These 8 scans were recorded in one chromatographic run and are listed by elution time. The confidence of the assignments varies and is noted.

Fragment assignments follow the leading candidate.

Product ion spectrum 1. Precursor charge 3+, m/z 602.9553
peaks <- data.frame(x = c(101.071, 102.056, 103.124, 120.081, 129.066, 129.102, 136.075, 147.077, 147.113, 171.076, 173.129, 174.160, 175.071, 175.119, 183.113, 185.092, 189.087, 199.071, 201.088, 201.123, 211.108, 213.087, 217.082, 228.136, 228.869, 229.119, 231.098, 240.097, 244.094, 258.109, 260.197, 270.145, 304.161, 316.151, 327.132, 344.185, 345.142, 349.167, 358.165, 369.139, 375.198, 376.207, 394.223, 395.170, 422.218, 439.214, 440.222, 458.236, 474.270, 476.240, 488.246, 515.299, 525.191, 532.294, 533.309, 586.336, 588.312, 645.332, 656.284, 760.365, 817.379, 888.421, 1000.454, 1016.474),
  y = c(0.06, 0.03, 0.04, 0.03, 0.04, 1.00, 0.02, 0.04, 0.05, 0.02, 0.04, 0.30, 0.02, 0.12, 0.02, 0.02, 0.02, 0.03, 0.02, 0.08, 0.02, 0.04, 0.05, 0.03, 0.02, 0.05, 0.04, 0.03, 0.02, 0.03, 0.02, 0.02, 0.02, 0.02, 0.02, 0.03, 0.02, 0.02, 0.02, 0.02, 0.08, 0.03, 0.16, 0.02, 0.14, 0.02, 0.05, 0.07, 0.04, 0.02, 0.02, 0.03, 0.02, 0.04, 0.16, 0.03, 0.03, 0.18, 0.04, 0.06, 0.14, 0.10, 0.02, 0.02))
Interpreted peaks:
* 101.071 = imm Q
* 102.056 = imm E
* 147.077 = a2
* 175.071 = b2
* 175.119 = y1
* 244.094 = int(AGN[Deamidated])
* 258.109 = b3-H2O
* 304.161 = y2
* 316.151 = int(SEV)
* 345.142 = b4-H2O
* 358.165 = y3-NH3
* 375.198 = y3
* 474.270 = y4
* 476.240 = b5
* 588.312 = y5
* 645.332 = y6
* 760.365 = y7
* 817.379 = y8
* 888.421 = y9
* 1016.474 = y10
What it could be:
1. SSTSLSEVQAGN[Deamidated]GNVAER, 0.99
Modified residues: deamidation on N12; Chemical formula: C71H119N23O32; Backbone bonds with an ion: 12 of 17; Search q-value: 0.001

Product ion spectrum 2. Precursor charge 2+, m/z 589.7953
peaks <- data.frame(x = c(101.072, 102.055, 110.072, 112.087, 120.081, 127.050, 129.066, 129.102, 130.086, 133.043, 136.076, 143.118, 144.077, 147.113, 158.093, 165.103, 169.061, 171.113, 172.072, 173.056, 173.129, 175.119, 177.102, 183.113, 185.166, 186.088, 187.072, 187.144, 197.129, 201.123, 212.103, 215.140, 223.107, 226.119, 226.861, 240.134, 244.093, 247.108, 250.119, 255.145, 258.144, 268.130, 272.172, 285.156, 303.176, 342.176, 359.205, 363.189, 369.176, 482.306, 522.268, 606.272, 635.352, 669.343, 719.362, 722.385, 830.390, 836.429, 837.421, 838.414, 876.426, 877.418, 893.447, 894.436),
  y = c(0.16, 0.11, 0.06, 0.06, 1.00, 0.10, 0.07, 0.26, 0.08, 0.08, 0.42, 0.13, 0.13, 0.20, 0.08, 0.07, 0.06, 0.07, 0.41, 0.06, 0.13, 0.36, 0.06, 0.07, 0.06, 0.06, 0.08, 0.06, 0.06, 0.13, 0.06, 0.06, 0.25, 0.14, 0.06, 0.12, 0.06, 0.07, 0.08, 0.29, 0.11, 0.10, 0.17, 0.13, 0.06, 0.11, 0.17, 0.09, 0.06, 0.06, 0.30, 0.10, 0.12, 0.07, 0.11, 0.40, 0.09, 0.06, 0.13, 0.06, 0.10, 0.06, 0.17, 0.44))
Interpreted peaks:
* 112.087 = imm R-NH3
* 136.076 = imm Y
* 143.118 = int(GL-CO)
* 144.077 = a2
* 158.093 = y1-NH3
* 171.113 = int(GL)
* 172.072 = b2
* 173.056 = int(GN[Deamidated])
* 173.129 = int(SI-CO)
* 175.119 = y1
* 183.113 = int(SI-H2O)
* 201.123 = int(SI)
* 255.145 = y2-NH3
* 268.130 = b3-NH3
* 272.172 = y2
* 285.156 = b3
* 342.176 = b4
* 359.205 = y3
* 522.268 = y4
* 635.352 = y5
* 722.385 = y6
* 876.426 = y8-H2O
* 894.436 = y8
What it could be:
1. NGLGN[Deamidated]SIYSPR, 0.95
Modified residues: deamidation on N5; Chemical formula: C50H79N15O18; Backbone bonds with an ion: 9 of 10; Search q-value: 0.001; Taxon: Drosophila melanogaster

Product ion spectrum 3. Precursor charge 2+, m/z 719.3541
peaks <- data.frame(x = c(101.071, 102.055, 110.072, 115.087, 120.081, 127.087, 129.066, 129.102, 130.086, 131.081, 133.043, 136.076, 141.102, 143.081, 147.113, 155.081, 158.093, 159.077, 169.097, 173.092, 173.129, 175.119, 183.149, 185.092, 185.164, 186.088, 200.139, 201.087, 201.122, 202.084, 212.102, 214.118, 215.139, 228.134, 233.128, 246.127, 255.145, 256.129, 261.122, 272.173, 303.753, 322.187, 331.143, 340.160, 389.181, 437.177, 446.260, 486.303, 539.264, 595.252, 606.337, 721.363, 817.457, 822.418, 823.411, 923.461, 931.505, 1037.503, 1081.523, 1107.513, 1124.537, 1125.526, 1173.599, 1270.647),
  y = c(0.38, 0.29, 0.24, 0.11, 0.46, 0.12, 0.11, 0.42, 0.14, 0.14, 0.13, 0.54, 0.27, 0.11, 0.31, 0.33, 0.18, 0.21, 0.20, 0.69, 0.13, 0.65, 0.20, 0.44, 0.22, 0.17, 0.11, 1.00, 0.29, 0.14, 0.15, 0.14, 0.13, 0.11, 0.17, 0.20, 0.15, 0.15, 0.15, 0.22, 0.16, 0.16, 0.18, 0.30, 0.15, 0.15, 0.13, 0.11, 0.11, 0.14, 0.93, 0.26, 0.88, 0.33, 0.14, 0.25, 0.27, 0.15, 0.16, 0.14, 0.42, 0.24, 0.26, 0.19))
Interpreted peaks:
* 101.071 = imm Q
* 102.055 = imm E
* 120.081 = imm F
* 158.093 = y1-NH3
* 173.092 = a2
* 175.119 = y1
* 201.087 = b2
* 322.187 = y2
* 606.337 = y5
* 721.363 = y6
* 822.418 = y7
* 923.461 = y8
* 1037.503 = y9
* 1107.513 = y10-NH3
* 1124.537 = y10
What it could be:
1. AEISNTTN[Deamidated]GQVFR, 0.99
Modified residues: deamidation on N8; Chemical formula: C60H96N18O23; Backbone bonds with an ion: 9 of 12; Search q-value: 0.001; Taxon: Drosophila melanogaster

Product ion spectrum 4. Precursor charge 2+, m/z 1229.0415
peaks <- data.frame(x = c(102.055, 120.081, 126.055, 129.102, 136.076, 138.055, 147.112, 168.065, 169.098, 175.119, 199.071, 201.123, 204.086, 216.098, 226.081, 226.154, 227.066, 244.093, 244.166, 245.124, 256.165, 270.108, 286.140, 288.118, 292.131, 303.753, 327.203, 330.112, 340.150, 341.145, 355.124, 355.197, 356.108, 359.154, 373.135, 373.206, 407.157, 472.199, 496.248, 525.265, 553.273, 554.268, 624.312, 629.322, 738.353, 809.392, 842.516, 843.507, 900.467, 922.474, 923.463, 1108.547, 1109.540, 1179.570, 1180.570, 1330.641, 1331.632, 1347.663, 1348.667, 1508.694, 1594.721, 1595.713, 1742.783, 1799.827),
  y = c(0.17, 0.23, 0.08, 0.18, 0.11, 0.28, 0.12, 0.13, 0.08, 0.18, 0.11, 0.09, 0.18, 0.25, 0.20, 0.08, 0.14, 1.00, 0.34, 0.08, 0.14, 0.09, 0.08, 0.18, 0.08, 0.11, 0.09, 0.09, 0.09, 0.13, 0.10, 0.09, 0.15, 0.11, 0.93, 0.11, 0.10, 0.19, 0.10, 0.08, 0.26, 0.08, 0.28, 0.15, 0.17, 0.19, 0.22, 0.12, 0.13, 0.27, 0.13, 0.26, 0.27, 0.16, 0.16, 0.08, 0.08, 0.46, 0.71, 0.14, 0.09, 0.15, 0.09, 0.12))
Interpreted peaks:
* 102.055 = imm E
* 120.081 = imm F
* 169.098 = int(PA)
* 175.119 = y1
* 216.098 = a2
* 226.081 = b2-H2O
* 227.066 = b2-NH3
* 244.093 = b2
* 245.124 = y2-NH3
* 286.140 = int(VAN[Deamidated])
* 292.131 = int(GFS)
* 355.124 = b3-H2O
* 356.108 = b3-NH3
* 373.135 = b3
* 407.157 = int(N[Deamidated]GFS)
* 472.199 = b4
* 496.248 = y4
* 553.273 = y5
* 624.312 = y6
* 738.353 = y7
* 809.392 = y8
* 922.474 = y9
* 1108.547 = y11
* 1179.570 = y12
* 1180.570 = y12+i
* 1330.641 = y14-NH3
* 1347.663 = y14
* 1348.667 = y14+i
* 1594.721 = y16
* 1595.713 = y16+i
What it could be:
1. NEEVAN[Deamidated]GFSC[Carbamidomethyl]PAAGELANAGSFSR isolated at M+1, 0.90
Modified residues: deamidation on N6 and carbamidomethylation on C10; Chemical formula: C102H154N30O39S; Backbone bonds with an ion: 14 of 23; Taxon: Drosophila melanogaster

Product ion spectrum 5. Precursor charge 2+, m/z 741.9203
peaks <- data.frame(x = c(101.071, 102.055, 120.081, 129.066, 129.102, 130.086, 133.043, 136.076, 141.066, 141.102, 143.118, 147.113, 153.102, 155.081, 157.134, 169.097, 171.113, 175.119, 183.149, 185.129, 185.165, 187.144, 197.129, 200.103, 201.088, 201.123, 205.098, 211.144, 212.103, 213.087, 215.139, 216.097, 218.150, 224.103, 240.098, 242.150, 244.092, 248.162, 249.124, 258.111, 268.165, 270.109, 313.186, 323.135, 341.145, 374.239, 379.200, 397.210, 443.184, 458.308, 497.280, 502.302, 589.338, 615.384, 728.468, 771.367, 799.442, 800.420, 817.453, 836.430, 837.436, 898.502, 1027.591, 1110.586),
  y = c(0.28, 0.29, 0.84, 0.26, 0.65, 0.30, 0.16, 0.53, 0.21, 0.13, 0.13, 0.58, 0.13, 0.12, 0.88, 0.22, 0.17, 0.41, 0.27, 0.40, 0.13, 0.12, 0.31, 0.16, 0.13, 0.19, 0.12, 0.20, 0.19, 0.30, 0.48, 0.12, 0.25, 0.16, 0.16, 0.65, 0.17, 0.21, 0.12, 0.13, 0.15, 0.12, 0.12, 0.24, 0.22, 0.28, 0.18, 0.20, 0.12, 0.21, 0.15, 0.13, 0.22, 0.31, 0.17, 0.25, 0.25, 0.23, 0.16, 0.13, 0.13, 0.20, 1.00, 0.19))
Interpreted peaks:
* 101.071 = imm Q
* 129.102 = y1-H2O
* 130.086 = y1-NH3
* 147.113 = y1
* 157.134 = a2
* 185.129 = b2
* 201.123 = y2-NH3
* 218.150 = y2
* 242.150 = b3
* 244.092 = int(GAN[Deamidated])
* 313.186 = b4
* 374.239 = y4
* 502.302 = y5
* 615.384 = y6
* 728.468 = y7
What it could be:
1. AIGAN[Deamidated]GAQAILQGVAK, 0.80

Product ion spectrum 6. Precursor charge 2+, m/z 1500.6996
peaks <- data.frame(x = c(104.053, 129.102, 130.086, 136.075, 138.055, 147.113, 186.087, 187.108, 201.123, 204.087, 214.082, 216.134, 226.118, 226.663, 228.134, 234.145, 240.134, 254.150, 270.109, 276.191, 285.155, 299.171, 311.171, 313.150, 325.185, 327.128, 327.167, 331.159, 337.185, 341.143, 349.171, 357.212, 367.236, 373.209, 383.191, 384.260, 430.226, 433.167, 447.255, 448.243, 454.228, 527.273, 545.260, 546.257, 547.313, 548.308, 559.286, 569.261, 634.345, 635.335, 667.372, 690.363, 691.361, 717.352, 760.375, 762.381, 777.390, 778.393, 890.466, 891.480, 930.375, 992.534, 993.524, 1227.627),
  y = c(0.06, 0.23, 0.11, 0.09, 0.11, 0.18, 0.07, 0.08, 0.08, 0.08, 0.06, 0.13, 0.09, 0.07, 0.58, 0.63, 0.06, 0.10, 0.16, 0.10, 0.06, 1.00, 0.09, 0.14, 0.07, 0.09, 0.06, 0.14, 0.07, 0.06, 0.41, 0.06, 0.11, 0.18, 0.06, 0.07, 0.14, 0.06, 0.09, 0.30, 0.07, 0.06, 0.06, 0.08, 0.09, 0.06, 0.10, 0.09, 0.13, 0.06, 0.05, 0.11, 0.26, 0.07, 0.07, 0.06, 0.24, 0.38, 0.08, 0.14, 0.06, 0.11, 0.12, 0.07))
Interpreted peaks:
* 104.053 = imm M
* 129.102 = y1-H2O
* 130.086 = y1-NH3
* 136.075 = imm Y
* 147.113 = y1
* 186.087 = int(NA)
* 187.108 = int(SV)
* 201.123 = int(LS)
* 216.134 = y2-H2O
* 228.134 = b2
* 234.145 = y2
* 270.109 = int(PGD)
* 299.171 = b3
* 327.128 = int(GPGD)
* 331.159 = y3-H2O
* 349.171 = y3
* 383.191 = int(PGDI)
* 430.226 = y4-H2O
* 448.243 = y4
* 454.228 = int(PGDIA)
* 547.313 = y5
* 634.345 = y6
* 691.361 = y7
* 778.393 = y8
* 891.480 = y9
* 992.534 = y10
What it could be:
1. LNALMGGGGAC[Carbamidomethyl]GSGPGDIADAYTLSGSVVDSK isolated at M+3, 0.90
Modified residues: carbamidomethylation on C11; Chemical formula: C124H201N35O47S2; Backbone bonds with an ion: 12 of 31; Taxon: Drosophila melanogaster

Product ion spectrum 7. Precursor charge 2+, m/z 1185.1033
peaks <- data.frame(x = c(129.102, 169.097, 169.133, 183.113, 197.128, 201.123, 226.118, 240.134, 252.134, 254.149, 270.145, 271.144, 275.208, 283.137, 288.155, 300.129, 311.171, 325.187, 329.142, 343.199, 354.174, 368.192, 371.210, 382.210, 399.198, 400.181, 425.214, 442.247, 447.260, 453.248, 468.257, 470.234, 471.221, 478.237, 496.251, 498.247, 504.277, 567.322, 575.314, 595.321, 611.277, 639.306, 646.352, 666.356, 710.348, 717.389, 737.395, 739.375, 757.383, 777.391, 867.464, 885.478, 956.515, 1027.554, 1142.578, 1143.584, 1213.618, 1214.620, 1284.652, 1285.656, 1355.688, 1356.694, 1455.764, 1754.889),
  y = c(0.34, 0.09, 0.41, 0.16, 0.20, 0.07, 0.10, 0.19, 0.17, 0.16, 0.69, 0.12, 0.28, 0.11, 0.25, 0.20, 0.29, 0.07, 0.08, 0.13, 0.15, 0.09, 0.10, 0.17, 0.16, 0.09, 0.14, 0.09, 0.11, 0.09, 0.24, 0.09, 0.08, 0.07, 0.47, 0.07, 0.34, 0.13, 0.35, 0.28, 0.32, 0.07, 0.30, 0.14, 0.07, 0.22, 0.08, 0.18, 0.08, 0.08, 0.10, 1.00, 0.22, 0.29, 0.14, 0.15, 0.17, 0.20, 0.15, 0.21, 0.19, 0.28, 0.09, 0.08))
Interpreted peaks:
* 129.102 = y1-H2O
* 169.097 = int(AP)
* 169.133 = int(PV-CO)
* 183.113 = b2-H2O
* 197.128 = int(PV)
* 201.123 = b2
* 240.134 = int(AAP)
* 254.149 = int(PVG)
* 270.145 = b3-H2O
* 275.208 = y2
* 288.155 = b3
* 311.171 = int(PVGG)
* 368.192 = int(PVGGG)
* 382.210 = int(PAAAA)
* 425.214 = int(PVGGGG)
* 447.260 = y4
* 504.277 = y5
* 575.314 = y6
* 646.352 = y7
* 717.389 = y8
* 867.464 = y10-H2O
* 885.478 = y10
* 956.515 = y11
* 1027.554 = y12
* 1142.578 = y13
* 1143.584 = y13+i
* 1213.618 = y14
* 1214.620 = y14+i
* 1284.652 = y15
* 1285.656 = y15+i
* 1355.688 = y16
* 1356.694 = y16+i
What it could be:
1. LSSMPVGGGGAVAAADAAPAAAAGGDKK isolated at M+1, 0.99
Modified residues: none; Chemical formula: C99H166N30O35S; Backbone bonds with an ion: 15 of 27; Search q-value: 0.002

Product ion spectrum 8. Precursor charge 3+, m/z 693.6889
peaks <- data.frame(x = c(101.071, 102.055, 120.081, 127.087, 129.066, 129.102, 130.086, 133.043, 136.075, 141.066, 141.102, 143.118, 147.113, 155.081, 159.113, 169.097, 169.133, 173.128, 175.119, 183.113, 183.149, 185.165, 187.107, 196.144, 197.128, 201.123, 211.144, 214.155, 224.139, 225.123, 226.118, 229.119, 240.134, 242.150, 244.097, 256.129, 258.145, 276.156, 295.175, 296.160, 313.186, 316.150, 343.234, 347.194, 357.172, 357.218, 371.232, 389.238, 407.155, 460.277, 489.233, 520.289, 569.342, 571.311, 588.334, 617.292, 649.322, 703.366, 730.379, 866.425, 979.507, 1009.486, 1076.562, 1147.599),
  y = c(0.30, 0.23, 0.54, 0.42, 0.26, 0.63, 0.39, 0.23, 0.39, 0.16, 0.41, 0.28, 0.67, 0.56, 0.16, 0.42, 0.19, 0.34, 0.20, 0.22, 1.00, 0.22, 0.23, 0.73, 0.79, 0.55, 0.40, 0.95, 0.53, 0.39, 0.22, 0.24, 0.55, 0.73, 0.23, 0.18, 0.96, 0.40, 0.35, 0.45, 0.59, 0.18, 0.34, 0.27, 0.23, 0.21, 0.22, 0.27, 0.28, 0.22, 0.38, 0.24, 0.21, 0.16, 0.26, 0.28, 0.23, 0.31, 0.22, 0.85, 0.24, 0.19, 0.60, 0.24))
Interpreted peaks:
* 102.055 = imm E
* 129.102 = y1-H2O
* 130.086 = y1-NH3
* 133.043 = imm C(cam)
* 147.113 = y1
* 173.128 = a2
* 183.113 = b2-H2O
* 201.123 = b2
* 226.118 = int(GPA)
* 240.134 = b3-H2O
* 256.129 = int(PAS)
* 258.145 = b3
* 276.156 = y2
* 316.150 = int(SVE)
* 343.234 = a4
* 371.232 = b4
* 389.238 = y3
* 649.322 = y5
* 730.379 = y6-H2O
* 1009.486 = y9
What it could be:
1. LSGIVC[Carbamidomethyl]TIGPASSSVEMLEK isolated at M+1, 0.90
Modified residues: carbamidomethylation on C6; Chemical formula: C88H152N22O31S2; Backbone bonds with an ion: 8 of 19; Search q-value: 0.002; Taxon: Drosophila melanogaster

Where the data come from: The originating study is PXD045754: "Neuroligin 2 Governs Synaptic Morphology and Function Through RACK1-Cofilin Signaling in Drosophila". The origin of the sample is Drosophila melanogaster. The study asks how Drosophila Neuroligin 2 (DNlg2) controls F-actin assembly at the neuromuscular junction. Mass spectrometry was used to find DNlg2-interacting proteins. One experiment used GFP-Trap pull-down of EGFP-tagged DNlg2 against a GFP-only control. The other used GST pull-downs of the extracellular and intracellular DNlg2 fragments incubated with adult fly head lysate. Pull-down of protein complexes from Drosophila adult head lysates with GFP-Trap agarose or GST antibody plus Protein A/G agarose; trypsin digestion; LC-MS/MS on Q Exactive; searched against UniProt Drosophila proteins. Sample conditions: extract: affinity pull-down. Digested with trypsin. Recorded with HCD fragmentation (instrument: Q Exactive).